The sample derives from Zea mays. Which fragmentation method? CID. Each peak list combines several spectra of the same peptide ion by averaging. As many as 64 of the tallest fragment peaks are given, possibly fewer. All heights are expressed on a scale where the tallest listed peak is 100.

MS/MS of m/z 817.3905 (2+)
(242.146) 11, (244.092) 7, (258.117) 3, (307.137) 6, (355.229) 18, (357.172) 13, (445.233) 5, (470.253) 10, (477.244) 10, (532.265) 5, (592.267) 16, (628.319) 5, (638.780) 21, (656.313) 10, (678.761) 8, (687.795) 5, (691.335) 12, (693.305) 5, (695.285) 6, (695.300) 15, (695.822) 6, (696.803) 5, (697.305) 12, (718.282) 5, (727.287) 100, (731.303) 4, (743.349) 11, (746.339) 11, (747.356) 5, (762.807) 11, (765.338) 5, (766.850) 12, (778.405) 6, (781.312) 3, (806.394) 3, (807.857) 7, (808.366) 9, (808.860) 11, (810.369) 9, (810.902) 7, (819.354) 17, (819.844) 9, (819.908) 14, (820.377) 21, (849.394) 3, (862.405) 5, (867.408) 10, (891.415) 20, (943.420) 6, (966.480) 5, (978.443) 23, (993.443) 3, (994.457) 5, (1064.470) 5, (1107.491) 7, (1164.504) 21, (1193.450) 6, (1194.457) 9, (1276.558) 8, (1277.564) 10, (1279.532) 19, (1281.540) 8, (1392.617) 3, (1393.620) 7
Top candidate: AAVLDGESAEVDGLC[Carbamidomethyl]K (0.99)
Mods: carbamidomethylation on C15
Formula: C67H112N18O27S
Theoretical neutral mass: 1632.7665 Da
Explained intensity: 40%
Cleavages seen: 12 of 15
Order taken from the database: G13-L14, C15-K16
Fragment assignments:
242.15: b3
307.14: y2
355.23: b4
470.25: b5
477.24: y4
592.27: y5
628.32: a7
656.31: b7
687.80: y13-H2O²⁺
691.34: y6
696.80: y13²⁺
743.35: b8
746.34: y14²⁺
808.37: prec-H2O²⁺
808.86: prec-NH3²⁺
820.38: y7
891.42: y8
943.42: b10
978.44: y9
1107.49: y10
1164.50: y11
1279.53: y12
1392.62: y13